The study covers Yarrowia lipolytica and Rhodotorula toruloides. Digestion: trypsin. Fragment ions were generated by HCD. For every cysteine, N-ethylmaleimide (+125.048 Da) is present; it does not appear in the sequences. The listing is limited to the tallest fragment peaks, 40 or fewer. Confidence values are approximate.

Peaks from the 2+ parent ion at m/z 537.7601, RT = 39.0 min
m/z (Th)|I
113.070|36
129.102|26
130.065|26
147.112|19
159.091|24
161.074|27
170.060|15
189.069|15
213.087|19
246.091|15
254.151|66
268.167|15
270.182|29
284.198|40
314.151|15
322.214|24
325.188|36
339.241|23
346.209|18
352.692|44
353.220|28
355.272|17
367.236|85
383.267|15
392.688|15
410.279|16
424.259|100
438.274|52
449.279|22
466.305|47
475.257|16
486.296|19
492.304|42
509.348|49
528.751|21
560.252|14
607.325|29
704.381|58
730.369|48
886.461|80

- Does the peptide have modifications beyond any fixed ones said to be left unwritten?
  No, none to report.

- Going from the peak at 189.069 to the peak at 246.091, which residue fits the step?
  The spacing comes out at 57.022. That corresponds to glycine (G), residue mass 57.021.

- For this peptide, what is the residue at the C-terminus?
  Lysine [K].

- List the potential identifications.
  {"GMGVDEPLEK": "98%"}

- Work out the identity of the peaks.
  129.102 → y(1)-H2O
147.112 → y(1)
161.074 → a(2)
189.069 → b(2)
246.091 → b(3)
486.296 → y(4)
528.751 → precursor-H2O++
730.369 → y(6)
886.461 → y(8)

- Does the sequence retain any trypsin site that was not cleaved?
  Zero missed sites.

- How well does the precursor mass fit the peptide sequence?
  Calculated m/z: 537.7604; error: -0.6 ppm.

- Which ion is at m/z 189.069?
  That's b(2) at m/z 189.069, in other words the first 2 residues (GM), charge 1+.